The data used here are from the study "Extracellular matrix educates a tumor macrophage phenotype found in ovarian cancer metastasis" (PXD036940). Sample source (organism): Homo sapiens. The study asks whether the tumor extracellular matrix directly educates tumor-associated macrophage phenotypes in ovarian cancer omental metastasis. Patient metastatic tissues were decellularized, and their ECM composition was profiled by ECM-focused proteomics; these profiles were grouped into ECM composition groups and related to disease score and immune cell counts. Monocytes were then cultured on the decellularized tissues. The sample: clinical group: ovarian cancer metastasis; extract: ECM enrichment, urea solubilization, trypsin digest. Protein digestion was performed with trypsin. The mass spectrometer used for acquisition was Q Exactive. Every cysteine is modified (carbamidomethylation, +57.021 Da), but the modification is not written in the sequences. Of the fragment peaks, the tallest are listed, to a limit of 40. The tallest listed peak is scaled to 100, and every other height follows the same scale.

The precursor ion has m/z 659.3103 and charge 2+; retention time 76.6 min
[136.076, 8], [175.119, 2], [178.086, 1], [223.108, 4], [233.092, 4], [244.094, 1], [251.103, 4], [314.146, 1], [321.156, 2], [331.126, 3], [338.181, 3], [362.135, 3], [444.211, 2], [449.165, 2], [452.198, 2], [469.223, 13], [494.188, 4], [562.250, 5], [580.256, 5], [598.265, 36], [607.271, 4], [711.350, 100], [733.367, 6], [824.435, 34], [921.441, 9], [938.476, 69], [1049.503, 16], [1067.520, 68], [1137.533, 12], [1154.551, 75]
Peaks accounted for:
ion	m/z
immonium Y	136.076
y1	175.119
a2	223.108
b2-H2O	233.092
int(EN)	244.094
b2	251.103
y2-NH3	321.156
int(SEN)	331.126
y2	338.181
b3-H2O	362.135
int(SENI)	444.211
y3-NH3	452.198
y3	469.223
b4	494.188
y4-H2O	580.256
y4	598.265
b5	607.271
y5	711.350
y6	824.435
y7	938.476
y8-H2O	1049.503
y8	1067.520
y9-NH3	1137.533
y9	1154.551
Proposed peptide: YSENIIEMYR [0.99]
Chemical formula: C58H88N14O19S | Theoretical neutral mass: 1316.6071 Da | Protein: Myosin-10 (MYH10, P35580) | Location: 134-143 | Cleavage: one end was not made by the enzyme | Order not fixed by the main ion series: none